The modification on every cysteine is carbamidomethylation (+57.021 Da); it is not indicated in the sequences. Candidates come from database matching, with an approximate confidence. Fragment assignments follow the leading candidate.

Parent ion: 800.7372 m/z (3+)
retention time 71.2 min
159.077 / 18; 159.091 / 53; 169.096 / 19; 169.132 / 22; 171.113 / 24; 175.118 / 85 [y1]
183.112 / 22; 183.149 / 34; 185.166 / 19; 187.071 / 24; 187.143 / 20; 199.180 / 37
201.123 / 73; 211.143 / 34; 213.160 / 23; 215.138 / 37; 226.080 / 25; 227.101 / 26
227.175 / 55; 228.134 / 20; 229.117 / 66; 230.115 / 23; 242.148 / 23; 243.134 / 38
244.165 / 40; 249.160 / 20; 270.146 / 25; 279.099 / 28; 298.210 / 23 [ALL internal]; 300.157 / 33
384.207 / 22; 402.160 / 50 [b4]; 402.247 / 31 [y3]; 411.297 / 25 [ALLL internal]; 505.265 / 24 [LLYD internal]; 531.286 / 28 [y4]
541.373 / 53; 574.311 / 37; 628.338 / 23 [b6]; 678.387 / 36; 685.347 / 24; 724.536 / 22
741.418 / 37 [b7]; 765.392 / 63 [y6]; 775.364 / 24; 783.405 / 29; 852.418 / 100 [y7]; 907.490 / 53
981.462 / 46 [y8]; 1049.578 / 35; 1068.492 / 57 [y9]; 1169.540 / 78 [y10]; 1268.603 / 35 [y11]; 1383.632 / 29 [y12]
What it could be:
#1 DSQALLLLYDVTSESSFENIR - 0.99
Mods: none
Elemental formula: C105H166N26O38
Theoretical neutral mass: 2399.1856 Da
Matched intensity: 38%
Bonds covered: 13 of 20
Order not fixed by the main ion series: D1-A4, L8-Y9, S16-F17, N19-I20

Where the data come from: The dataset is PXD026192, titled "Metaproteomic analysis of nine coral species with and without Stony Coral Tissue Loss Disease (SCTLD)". Experimental condition: organism: Dichocoenia stokesii; material: coral nubbin (tissue with skeleton). For digestion, trypsin was used. Source instrument: Orbitrap Fusion Lumos.